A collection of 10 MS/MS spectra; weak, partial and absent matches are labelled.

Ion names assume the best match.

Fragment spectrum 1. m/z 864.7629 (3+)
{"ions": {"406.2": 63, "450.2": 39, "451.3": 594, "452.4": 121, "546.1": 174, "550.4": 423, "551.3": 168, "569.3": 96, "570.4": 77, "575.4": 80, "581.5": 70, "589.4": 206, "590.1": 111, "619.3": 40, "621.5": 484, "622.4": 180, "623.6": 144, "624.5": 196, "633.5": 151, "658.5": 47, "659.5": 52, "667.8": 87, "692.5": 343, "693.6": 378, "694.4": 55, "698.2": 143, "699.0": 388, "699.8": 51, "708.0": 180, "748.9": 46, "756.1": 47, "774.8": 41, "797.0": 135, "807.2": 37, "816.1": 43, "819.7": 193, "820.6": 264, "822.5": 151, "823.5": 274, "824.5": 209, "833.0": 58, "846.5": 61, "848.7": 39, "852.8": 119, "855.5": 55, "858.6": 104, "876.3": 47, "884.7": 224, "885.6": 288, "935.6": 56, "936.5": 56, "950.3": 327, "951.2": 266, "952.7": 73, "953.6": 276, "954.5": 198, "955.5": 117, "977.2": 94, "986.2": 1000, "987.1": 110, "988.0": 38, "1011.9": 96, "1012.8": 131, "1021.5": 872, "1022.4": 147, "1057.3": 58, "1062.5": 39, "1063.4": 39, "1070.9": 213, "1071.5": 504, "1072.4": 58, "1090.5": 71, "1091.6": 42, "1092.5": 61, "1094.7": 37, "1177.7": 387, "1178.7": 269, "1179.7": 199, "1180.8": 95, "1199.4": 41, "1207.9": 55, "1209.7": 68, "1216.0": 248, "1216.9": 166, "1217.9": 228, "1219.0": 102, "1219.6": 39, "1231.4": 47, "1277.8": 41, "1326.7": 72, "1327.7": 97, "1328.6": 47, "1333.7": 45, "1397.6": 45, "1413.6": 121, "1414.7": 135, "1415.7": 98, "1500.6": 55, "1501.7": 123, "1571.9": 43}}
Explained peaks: b_15(2+) = 986.2, y_1 = 451.3, b_17(2+) = 1071.5, y_3 = 621.5, y_2 = 550.4, y_8 or b_8 = 1177.7, y_4 = 692.5, b_13(2+) = 885.6, b_6 = 953.6, y_5 = 823.5, y_12(2+) = 820.6, b_8(2+) or y_8(2+) = 589.4, b_6 M+1 = 954.5, y_3 M+1 = 622.4, b_5 = 822.5, y_16(2+) = 1012.8, y_1 M+1 = 452.4, b_2 = 569.3, b_7 = 1090.5, b_1 = 406.2, b_7 M+1 = 1091.6
Proposed sequence: (+304.21)-TYPGVMHSSC(+47.98)PQEMAAVK(+304.21)
Assignment confidence: 85%

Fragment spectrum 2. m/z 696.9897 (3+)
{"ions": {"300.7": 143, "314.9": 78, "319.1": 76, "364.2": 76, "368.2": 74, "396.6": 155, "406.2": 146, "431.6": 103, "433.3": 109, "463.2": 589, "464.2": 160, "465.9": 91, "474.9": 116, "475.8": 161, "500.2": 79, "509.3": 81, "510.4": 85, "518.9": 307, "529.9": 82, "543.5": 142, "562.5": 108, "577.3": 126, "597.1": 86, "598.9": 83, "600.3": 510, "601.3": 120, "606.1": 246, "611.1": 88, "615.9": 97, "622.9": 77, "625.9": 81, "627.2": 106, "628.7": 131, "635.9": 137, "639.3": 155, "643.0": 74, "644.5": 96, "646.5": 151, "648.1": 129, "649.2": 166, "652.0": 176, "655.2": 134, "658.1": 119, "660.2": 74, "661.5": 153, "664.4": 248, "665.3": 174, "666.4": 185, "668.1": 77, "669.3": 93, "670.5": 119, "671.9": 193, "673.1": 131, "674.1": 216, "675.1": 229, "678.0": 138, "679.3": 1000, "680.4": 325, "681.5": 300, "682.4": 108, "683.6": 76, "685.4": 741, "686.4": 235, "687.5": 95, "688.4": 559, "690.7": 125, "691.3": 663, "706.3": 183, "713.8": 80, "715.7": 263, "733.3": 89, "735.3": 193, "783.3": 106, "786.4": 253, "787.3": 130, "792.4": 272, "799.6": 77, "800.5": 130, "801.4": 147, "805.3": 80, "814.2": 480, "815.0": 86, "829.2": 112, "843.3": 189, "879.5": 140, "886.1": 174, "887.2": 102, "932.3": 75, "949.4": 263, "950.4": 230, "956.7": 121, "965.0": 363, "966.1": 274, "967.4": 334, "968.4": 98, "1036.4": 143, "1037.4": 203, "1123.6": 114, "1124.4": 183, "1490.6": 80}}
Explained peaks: precursor-18(3+) = 691.3, y_5 = 463.2, y_6 = 600.3, b_14(2+) = 814.2, y_10(2+) = 518.9, b_6 = 792.4, y_8 = 786.4, b_4 = 664.4, y_12(2+) = 606.1, b_12-18(2+) = 671.9, b_5 = 735.3, b_16(2+) = 886.1, y_13(2+) = 649.2, y_5 M+1 = 464.2, y_4 = 406.2, y_6(2+) = 300.7, y_10 = 1036.4, b_7 = 879.5, y_14(2+) = 678.0, y_17(2+) = 800.5, y_8 M+1 = 787.3, b_3 = 577.3, y_6 M+1 = 601.3, y_11 or b_10-17 = 1123.6, b_1 or y_13(3+) = 433.3, y_11(2+) = 562.5, y_3 = 319.1, y_9-17 = 932.3, b_5(2+) = 368.2
Proposed sequence: (+304.21)-QGSSAGSSSSYGQ(+0.98)HGSGSR
Assignment confidence: 95%

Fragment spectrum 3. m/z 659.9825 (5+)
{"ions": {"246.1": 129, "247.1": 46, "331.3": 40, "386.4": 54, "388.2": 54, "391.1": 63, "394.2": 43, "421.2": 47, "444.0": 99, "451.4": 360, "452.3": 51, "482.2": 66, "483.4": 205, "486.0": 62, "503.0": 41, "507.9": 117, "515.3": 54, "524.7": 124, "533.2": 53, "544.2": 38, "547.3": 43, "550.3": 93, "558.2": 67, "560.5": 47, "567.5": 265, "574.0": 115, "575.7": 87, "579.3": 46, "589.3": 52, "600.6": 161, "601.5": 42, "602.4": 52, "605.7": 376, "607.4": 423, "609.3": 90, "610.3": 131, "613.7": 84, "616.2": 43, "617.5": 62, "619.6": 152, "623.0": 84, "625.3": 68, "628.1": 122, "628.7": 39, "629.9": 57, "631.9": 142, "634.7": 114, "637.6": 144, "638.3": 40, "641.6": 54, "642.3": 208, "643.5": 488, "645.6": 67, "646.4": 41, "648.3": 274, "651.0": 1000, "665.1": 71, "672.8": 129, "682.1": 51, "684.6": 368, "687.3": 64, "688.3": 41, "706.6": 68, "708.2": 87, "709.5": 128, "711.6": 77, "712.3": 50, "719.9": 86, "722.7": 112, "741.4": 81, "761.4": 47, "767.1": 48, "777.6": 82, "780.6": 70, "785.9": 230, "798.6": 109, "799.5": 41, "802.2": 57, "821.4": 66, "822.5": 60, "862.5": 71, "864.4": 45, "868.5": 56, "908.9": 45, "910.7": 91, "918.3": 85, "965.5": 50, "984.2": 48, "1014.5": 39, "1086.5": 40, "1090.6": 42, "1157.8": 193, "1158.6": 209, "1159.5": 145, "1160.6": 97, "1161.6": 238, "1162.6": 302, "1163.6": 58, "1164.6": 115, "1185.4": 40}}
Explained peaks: b_11(3+) = 643.5, y_3 = 607.4, b_10(3+) = 605.7, y_7(2+) = 684.6, y_1 = 451.4, b_9(3+) = 567.5, b_3(2+) = 483.4, b_5(2+) = 600.6, b_7(2+) = 722.7, y_9(2+) = 798.6, y_2 = 550.3, y_10(3+) = 575.7, y_15(3+) or b_8-18(2+) = 777.6, y_10(2+) = 862.5, y_4 = 706.6, y_5 = 821.4, b_2-18 = 515.3, y_1 M+1 = 452.3, b_3 = 965.5, y_12(2+) = 984.2
Proposed sequence: (+304.21)-DLK(+304.21)PHEDQQDINK(+304.21)DVGVK(+304.21) selected as M+1
Assignment confidence: 99%

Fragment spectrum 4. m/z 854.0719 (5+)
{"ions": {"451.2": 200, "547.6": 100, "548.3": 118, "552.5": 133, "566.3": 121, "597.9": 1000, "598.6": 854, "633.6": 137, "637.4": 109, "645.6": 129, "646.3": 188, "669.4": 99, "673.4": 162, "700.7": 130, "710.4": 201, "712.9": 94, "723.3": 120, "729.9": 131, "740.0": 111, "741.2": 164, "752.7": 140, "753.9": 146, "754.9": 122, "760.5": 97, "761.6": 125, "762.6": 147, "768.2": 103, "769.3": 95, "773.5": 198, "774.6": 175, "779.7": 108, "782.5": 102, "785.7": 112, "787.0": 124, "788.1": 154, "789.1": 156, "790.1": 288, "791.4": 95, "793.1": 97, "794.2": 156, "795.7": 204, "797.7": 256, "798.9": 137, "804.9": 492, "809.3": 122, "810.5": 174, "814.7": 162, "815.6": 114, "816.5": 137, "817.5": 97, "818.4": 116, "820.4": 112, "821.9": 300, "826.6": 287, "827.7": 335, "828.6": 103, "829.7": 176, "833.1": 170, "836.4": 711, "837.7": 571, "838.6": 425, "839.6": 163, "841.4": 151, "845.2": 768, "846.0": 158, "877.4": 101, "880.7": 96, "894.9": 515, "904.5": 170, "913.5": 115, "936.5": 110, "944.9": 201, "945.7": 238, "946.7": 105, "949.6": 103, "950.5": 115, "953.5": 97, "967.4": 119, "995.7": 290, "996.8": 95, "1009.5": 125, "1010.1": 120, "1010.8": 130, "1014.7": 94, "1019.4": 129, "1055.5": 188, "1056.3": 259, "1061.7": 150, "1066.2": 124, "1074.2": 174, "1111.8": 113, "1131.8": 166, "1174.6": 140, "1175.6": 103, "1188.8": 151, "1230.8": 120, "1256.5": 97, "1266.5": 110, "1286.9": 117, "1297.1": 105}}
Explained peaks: b_6(2+) = 597.9, b_10(2+) = 837.7, b_11(2+) or y_13(2+) = 894.9, y_16(2+) = 1074.2, y_17(2+) = 1131.8, y_18(2+) = 1188.8, b_3 = 953.5, y_5 = 880.7
Proposed sequence: (+304.21)-K(+304.21)SEAAVPPWVDTNDEETIQQQILALSADK(+304.21)R selected as M+1
Assignment confidence: 70%

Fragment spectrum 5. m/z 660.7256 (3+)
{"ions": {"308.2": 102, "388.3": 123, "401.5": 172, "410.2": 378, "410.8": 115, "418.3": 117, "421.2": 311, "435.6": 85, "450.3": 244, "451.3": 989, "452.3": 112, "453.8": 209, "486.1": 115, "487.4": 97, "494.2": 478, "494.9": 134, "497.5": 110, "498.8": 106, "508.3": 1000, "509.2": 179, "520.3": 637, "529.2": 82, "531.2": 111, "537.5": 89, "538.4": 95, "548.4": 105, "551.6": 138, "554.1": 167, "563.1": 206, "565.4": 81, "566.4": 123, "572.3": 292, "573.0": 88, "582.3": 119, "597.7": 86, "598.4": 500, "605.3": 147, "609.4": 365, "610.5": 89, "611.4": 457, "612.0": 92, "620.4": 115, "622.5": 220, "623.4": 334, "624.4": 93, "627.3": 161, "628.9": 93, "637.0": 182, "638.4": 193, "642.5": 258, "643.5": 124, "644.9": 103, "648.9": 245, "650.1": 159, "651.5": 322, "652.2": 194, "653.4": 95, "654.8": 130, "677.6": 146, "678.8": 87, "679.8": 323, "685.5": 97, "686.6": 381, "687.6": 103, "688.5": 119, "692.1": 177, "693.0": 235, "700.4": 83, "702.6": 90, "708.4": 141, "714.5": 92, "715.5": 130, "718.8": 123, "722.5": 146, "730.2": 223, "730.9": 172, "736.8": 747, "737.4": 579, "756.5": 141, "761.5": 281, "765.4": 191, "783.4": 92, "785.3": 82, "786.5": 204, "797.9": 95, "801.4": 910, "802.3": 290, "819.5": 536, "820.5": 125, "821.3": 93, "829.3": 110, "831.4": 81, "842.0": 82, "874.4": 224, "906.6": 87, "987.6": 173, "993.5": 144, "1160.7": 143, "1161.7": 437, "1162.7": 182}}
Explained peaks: y_2 = 508.3, y_1 = 451.3, b_12(2+) = 736.8, y_5 = 819.5, b_7(2+) = 494.2, b_9 = 1161.7, b_11(2+) = 686.6, y_3 = 609.4, b_5 = 761.5, b_13(2+) = 765.4, b_9 M+1 = 1162.7, y_2 M+1 = 509.2, b_7 = 987.6, y_8(2+) = 554.1, y_4 = 722.5, y_5 M+1 = 820.5, y_1 M+1 = 452.3, y_7(2+) = 497.5, y_6 = 906.6
Proposed sequence: (+304.21)-NIGN(+0.98)GIISSPLTGK(+304.21)
Assignment confidence: 80%
Alternatives: (+304.21)-N(+0.98)IGNGIISSPLTGK(+304.21) (confidence 20%)

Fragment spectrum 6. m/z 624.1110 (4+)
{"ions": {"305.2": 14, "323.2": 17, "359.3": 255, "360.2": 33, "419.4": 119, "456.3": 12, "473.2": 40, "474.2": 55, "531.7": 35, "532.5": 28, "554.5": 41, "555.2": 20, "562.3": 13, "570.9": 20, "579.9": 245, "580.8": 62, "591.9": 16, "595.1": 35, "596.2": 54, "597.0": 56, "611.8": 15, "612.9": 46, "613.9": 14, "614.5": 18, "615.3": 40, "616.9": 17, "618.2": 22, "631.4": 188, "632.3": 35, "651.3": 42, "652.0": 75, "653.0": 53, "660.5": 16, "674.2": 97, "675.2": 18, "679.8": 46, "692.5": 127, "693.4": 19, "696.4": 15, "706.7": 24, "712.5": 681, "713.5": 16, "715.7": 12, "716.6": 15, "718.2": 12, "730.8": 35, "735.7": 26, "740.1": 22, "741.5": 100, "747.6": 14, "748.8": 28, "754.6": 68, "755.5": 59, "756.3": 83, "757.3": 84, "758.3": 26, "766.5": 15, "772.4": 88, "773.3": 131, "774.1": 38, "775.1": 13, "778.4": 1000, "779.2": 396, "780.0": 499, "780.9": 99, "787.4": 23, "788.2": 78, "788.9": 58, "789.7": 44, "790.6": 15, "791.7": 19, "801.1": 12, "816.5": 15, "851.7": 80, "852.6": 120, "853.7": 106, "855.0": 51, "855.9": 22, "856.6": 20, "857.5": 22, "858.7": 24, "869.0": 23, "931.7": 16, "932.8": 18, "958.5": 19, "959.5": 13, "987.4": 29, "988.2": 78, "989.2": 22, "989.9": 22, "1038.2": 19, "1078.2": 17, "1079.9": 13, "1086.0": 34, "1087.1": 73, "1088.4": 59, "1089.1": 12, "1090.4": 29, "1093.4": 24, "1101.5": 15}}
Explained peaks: b_11(3+) = 712.5, y_3 = 359.3, b_7(3+) = 579.9, b_9(3+) = 631.4, y_13(3+) = 692.5, b_1 = 419.4, b_12(3+) = 741.5, b_10(3+) = 674.2, y_7 = 757.3, y_9(2+) = 652.0, y_4 = 474.2, y_3 M+1 = 360.2, y_7 M+1 = 758.3, b_7(2+) = 869.0
Proposed sequence: (+304.21)-NPNK(+304.21)ELK(+304.21)PGEN(+0.98)SPR
Assignment confidence: 90%

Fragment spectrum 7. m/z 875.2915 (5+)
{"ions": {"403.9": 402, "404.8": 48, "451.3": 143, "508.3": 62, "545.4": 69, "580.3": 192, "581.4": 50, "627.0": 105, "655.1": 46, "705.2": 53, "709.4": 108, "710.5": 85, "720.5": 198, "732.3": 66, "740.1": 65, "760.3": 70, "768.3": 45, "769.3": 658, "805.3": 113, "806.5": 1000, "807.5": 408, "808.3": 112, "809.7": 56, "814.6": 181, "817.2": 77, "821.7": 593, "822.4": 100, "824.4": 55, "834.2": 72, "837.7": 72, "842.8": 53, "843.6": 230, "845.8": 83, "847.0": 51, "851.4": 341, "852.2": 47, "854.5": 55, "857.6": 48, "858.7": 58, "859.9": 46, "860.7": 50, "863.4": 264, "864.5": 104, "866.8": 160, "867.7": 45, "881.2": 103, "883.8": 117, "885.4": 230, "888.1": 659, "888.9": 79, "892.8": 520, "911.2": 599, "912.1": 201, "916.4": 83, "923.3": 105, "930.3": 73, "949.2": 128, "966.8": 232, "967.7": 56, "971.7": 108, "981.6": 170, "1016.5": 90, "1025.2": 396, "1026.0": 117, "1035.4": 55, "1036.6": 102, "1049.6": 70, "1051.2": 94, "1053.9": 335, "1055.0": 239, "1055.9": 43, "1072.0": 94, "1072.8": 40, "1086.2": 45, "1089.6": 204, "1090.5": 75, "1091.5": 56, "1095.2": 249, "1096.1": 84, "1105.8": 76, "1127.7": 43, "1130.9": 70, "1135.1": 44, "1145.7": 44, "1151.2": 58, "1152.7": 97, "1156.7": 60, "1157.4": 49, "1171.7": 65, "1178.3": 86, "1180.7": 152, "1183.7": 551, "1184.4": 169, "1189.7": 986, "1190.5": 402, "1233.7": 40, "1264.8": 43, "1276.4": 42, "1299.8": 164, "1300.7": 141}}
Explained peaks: y_4 = 806.5, b_26(3+) = 1189.7, b_12(2+) = 911.2, y_25(3+) = 1183.7, y_4 M+1 = 807.5, y_4(2+) = 403.9, b_21(3+) = 1025.2, b_16(2+) = 1095.2, y_12(2+) = 966.8, b_19(3+) = 843.6, y_7 = 1089.6, y_2 = 580.3, b_18(3+) = 814.6, y_9 = 1299.8, y_10(2+) = 866.8, y_1 = 451.3, y_9 M+1 = 1300.7, b_6 = 971.7, y_3 = 709.4, y_11(2+) = 923.3, b_17(2+) = 1152.7, y_7 M+1 = 1090.5, y_16(2+) = 1171.7, b_5 = 824.4, y_2 M+1 = 581.4, b_19(2+) = 1264.8
Proposed sequence: (+304.21)-MSSTIFSTGGK(+304.21)DPLSAN(+0.98)HSLK(+304.21)PLPSVPEEK(+304.21)
Assignment confidence: 75%
Alternatives: (+304.21)-MSSTIFSTGGK(+304.21)DPLSANHSLK(+304.21)PLPSVPEEK(+304.21) selected as M+1 (confidence 5%)

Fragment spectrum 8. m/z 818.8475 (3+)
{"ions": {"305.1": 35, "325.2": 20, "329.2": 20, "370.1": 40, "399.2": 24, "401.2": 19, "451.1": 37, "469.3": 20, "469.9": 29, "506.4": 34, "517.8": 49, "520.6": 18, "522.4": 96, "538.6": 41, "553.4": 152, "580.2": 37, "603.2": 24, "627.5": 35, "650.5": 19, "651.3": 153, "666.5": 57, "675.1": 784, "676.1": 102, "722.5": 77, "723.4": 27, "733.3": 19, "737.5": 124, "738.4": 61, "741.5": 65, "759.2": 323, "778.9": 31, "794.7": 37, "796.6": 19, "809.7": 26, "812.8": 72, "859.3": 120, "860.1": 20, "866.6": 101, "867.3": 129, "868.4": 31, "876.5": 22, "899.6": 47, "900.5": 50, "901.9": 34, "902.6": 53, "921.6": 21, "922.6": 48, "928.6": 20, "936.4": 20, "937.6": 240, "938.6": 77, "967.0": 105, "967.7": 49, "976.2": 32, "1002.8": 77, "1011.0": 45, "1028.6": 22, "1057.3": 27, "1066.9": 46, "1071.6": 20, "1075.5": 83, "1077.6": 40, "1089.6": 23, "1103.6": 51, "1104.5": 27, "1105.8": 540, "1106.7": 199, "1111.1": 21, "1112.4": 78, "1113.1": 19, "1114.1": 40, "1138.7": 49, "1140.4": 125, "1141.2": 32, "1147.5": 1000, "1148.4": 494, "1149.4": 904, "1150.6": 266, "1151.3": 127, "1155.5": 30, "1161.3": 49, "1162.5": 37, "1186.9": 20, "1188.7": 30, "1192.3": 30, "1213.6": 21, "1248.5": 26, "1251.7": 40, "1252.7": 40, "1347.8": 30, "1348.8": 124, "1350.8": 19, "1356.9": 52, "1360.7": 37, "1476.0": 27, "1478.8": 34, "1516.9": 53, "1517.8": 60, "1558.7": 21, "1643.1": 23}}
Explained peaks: y_7(2+) = 675.1, b_5 = 1105.8, y_9(2+) = 759.2, b_3 = 937.6, b_5 M+1 = 1106.7, y_3 = 651.3, b_5(2+) = 553.4, b_1 = 737.5, y_7 = 1348.8, y_11(2+) = 859.3, b_10(2+) = 967.0, b_2 or b_8(2+) = 866.6, y_2 = 522.4, b_3 M+1 = 938.6, y_4 = 722.5, b_1 M+1 = 738.4, y_9 M+1 = 1517.8, y_9 = 1516.9, b_4(2+) = 517.8, y_10(2+) = 794.7, y_4 M+1 = 723.4, b_3(2+) = 469.3
Proposed sequence: (+304.21)-K(+304.21)EAPAPPK(+304.21)AEAK(+304.21) selected as M+1
Assignment confidence: 99%

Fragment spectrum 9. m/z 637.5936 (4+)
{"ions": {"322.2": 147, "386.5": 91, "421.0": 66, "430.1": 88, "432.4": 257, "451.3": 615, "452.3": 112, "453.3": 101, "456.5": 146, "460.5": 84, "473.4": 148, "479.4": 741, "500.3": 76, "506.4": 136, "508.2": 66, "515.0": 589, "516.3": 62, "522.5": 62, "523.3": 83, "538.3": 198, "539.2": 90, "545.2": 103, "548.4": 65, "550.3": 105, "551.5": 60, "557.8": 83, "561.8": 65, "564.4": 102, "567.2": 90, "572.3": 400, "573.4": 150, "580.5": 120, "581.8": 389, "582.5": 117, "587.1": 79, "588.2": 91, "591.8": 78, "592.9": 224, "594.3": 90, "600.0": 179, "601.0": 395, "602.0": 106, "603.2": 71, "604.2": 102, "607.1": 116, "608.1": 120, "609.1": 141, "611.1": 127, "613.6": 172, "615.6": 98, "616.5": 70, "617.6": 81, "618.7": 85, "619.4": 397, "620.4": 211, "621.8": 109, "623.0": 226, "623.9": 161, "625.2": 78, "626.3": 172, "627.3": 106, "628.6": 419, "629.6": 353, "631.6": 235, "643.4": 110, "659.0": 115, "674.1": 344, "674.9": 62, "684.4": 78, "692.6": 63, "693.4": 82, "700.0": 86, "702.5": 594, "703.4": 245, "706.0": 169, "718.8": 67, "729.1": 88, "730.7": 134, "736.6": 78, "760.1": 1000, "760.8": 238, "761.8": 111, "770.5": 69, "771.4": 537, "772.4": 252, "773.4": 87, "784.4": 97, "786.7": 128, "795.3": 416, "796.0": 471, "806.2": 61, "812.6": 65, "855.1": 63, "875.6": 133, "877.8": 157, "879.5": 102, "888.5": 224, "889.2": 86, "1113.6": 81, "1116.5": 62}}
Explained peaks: none made
Proposed sequence: unknown

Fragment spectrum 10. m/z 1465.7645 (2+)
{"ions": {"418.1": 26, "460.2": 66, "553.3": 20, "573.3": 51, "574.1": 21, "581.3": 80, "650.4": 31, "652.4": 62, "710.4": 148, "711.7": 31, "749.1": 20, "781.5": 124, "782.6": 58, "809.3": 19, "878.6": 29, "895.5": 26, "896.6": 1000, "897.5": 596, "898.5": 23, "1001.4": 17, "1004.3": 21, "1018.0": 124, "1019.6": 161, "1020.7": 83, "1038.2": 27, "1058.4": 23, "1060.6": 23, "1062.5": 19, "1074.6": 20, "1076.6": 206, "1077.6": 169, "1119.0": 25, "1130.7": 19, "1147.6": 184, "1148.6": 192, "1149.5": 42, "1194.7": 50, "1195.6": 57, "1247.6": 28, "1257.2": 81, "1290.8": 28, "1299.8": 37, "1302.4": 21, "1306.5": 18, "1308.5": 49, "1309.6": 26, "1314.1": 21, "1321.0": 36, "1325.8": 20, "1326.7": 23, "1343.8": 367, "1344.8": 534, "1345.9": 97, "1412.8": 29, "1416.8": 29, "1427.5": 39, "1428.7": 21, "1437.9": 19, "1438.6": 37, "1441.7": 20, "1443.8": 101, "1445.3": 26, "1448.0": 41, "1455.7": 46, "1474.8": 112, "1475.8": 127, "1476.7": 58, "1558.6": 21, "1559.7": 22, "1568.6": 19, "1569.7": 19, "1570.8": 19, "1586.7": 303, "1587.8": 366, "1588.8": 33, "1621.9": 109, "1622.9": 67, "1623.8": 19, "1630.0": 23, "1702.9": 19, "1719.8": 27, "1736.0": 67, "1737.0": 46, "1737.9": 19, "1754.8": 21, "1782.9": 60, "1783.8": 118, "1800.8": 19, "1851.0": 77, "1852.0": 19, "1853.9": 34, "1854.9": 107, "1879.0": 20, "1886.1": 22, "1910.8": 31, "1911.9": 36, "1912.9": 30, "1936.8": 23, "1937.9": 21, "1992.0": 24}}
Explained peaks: b_5 = 896.6, b_5 M+1 = 897.5, y_13 = 1343.8, b_11 M+1 = 1587.8, b_11 = 1586.7, y_10 = 1076.6, y_11 = 1147.6, y_10 M+1 = 1077.6, y_9 = 1019.6, y_6 = 710.4, y_14 M+1 = 1475.8, b_4 = 781.5, y_19(2+) = 1018.0, y_14 = 1474.8, y_15 = 1621.9, y_9 M+1 = 1020.7, b_2 = 581.3, y_15 M+1 = 1622.9, y_16 = 1736.0, y_4 = 460.2, b_3 = 652.4, b_13 = 1782.9, b_4 M+1 = 782.6, y_5 = 573.3, b_8 = 1194.7, b_9 = 1308.5, b_10 = 1455.7, y_16 M+1 = 1737.0, b_10-17 = 1438.6, b_15 M+1 = 1911.9, b_14 = 1853.9, b_15 = 1910.8, b_5-18 = 878.6, b_9 M+1 = 1309.6, y_13-17 = 1326.7, y_5 M+1 = 574.1, y_11-17 = 1130.7
Proposed sequence: (+304.21)-IYAEDPSNNFMPVAGPLVHLSTPR selected as M+1
Assignment confidence: 95%

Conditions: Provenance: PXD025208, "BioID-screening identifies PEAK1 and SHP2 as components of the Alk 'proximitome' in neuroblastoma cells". Material from Homo sapiens was analysed. Conditions of this sample: strain: neuroblastoma cell line expressing inducible ALK-BirA*; material: cells; extract: streptavidin pull-down of biotinylated proteins. The protease here was trypsin. Mass spectrometer: Orbitrap Fusion Lumos. Fragmentation method: CID. Expect fragment mass errors of up to 0.5 m/z.